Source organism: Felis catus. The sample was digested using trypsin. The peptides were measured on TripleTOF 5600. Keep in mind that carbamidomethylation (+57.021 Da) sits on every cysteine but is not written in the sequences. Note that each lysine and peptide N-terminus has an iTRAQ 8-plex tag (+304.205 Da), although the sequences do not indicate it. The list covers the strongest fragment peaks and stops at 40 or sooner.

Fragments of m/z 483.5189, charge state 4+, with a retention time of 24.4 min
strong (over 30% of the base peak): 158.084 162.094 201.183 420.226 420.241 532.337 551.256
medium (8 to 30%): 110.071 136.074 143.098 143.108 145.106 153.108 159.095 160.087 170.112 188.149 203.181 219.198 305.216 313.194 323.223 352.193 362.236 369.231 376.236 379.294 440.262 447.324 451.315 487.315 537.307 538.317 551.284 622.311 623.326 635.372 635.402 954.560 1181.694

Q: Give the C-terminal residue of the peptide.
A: K = lysine.

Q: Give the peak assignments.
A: imm. Y at 136.074, b1 at 420.241, y1 at 451.315, b2 at 551.284, b3 at 622.311, y3 at 635.402, y5 at 954.560, y7 at 1181.694

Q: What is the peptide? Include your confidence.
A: DMAQNIYRPSK
Conf.: high, 99%

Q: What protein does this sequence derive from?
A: SNW domain-containing protein 1 (SNW1, A0ABI7XY73), residues 445 to 455.